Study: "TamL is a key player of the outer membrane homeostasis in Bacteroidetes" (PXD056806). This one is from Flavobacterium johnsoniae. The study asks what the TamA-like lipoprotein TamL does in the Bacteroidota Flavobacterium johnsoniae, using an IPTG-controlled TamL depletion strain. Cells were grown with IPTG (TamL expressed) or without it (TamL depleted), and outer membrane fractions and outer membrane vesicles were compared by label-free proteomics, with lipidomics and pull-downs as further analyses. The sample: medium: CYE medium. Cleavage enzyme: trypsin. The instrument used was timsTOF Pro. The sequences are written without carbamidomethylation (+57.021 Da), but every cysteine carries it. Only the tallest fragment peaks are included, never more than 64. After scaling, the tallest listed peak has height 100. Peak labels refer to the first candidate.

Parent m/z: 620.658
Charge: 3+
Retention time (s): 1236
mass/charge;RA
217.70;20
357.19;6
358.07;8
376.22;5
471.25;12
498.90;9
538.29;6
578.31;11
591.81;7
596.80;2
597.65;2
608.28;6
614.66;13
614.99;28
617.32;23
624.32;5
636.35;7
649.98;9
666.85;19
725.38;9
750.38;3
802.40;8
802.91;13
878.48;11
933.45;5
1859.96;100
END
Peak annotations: y3-NH3 at 357.19, EKNV internal at 471.25, p-H2O 3+ at 614.66, p-NH3 3+ at 614.99, y10 2+ at 617.32, y5 at 636.35, y11 2+ at 666.85, y6 at 750.38, y14 2+ at 802.40, y7 at 878.48, p at 1859.96
Call: AGKDGVVPEEKNVYAQR
Assignment confidence: very likely
PTMs: none; Bonds covered: 6 of 16; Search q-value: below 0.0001